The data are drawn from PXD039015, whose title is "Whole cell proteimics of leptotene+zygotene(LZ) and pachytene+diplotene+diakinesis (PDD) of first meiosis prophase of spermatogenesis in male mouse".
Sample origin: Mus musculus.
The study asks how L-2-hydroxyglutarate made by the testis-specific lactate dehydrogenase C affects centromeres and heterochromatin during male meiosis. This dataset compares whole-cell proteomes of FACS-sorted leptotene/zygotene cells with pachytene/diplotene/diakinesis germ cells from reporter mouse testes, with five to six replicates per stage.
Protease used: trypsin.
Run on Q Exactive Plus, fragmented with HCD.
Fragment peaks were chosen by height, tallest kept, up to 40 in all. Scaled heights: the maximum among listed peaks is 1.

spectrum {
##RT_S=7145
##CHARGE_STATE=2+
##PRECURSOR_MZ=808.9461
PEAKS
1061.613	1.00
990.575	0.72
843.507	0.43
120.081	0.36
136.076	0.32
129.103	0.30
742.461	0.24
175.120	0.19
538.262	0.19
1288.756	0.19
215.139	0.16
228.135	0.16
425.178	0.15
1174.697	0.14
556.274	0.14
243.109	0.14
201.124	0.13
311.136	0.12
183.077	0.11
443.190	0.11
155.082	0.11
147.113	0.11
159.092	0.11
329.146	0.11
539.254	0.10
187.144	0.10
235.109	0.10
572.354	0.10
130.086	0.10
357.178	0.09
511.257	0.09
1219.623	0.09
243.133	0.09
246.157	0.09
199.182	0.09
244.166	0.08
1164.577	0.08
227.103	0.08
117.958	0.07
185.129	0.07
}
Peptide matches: {"EAQNLAFTGLNLVAR": "99%"}
Molecular formula: C71H117N21O22
Monoisotopic mass: 1615.8682 Da
Precursor mass error: +5.8 ppm
Intensity explained: 64%
Bonds covered: 9 of 14
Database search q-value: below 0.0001
Source protein: ATR-interacting protein (Atrip, Q8BMG1)
Protein positions: 378-392
Observed mass: 1615.878 Da
Order not shown by the fragments: E1-Q3, G9-L10, N11-V13
Interpreted peaks: y1 +R at 175.120, y2 +A at 246.157, y5 +NLV at 572.354, y7 +GL at 742.461, y8 +T at 843.507, y9 +F at 990.575, y10 +A at 1061.613, y11 +L at 1174.697, b3 +EAQ at 329.146, b4 +N at 443.190, b5 +L at 556.274, b2-H2O at 183.077, b3-H2O at 311.136, b4-H2O at 425.178, b5-H2O at 538.262, int. LA at 185.129, int. NL at 228.135, int. QN at 243.109, immonium F at 120.081